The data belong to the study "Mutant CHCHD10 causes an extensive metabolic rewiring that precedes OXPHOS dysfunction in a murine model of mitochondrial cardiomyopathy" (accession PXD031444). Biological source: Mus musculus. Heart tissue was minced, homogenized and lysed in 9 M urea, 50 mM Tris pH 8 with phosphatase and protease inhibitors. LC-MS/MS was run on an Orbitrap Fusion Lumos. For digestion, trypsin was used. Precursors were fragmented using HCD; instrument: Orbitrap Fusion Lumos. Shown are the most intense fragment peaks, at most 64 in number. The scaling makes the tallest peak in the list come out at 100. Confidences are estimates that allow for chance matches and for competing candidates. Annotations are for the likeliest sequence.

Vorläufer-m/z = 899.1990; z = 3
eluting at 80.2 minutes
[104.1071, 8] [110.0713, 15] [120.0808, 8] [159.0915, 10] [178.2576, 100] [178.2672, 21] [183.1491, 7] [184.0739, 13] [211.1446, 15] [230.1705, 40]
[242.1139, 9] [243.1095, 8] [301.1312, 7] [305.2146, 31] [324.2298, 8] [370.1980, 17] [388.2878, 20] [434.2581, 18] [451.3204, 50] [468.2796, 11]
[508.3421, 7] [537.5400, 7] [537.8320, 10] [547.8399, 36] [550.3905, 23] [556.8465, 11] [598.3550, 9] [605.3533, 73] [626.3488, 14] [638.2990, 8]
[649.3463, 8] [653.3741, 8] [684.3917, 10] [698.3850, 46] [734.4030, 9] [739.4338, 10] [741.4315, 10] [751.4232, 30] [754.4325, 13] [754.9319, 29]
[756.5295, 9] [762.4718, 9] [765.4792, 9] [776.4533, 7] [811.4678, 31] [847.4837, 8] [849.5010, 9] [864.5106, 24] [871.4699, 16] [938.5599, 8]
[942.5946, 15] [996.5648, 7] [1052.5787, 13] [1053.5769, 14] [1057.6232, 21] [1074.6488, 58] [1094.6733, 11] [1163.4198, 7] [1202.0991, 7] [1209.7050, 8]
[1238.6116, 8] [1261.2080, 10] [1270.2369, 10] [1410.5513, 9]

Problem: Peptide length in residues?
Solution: Number of residues: 16.

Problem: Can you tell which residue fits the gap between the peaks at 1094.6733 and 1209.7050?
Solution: The separation is 115.0317, consistent with asparagine (N) with deamidation at residue mass 115.0269.

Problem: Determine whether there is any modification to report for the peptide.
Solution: Affirmative: a TMTpro tag on the N-terminus, a TMTpro tag on K3, deamidation on N5 and a TMTpro tag on K13.

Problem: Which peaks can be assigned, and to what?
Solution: y4 = 751.4232, y5 +L = 864.5106, y7 +PI = 1074.6488, y7++ = 537.8320, b1 +(tmtpro)-E = 434.2581, b4 +LK(tmtpro)D = 1094.6733, b4++ = 547.8399, b5 +N(deam) = 1209.7050, b5++ = 605.3533, b7++ +GE = 698.3850, b8++ +L = 754.9319, b9++ +L = 811.4678, y4-NH3 = 734.4030, y5-NH3 = 847.4837, y7-NH3 = 1057.6232, internal LLP = 324.2298, internal PILK(tmtpro) = 756.5295, internal LK(tmtpro)DN(deam) = 776.4533, internal PILK(tmtpro)GE = 942.5946, whole tag = 305.2146

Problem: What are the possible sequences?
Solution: {"(tmtpro)-ELK(tmtpro)DN(deam)GELLPILK(tmtpro)GEN": "99%"}

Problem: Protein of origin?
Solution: Glutaredoxin-3 (Glrx3, Q9CQM9), residues 322 to 337.

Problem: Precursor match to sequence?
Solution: Using the theoretical m/z of 899.1948, one obtains an error of +4.7 ppm.